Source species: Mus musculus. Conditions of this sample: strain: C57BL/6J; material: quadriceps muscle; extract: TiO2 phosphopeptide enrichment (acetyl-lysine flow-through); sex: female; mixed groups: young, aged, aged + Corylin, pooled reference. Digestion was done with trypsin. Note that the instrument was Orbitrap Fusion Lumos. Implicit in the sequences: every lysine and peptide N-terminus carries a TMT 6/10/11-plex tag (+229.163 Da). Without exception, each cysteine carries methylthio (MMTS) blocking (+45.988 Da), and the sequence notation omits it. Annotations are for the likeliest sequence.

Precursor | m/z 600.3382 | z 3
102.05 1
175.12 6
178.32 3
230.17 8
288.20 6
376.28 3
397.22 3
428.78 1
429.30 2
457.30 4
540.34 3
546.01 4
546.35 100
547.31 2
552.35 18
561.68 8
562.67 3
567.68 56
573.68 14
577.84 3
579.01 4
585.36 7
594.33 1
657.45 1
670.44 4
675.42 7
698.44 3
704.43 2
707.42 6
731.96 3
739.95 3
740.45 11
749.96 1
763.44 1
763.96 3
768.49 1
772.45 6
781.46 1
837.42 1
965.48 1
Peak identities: 175.12 is y1+ +R, 288.20 is y2+ +L, 457.30 is b3+ +GGI, 585.36 is b4+ +Q, 698.44 is b5+ +I, 428.78 is y6-H3PO4++, 707.42 is b10-H3PO4++, 763.96 is b11-H3PO4++, 429.30 is a3+, 670.44 is a5+, 567.68 is prec-H3PO4+++, 579.01 is prec-CH4SO+++, 594.33 is prec-H2O+++, 230.17 is tag ion
Peptide call: GGIQIM(ox)AGKT(ph)LR
Estimated probability: 0.99
Formula: C69[13C]8H138N19[15N]2O23PS; Cleavages seen: 5 of 11; Source protein: Titin (Ttn, A2ASS6); Location: 16901-16912; Organism: Mus musculus; Order taken from the database: G1-I3, M6-T10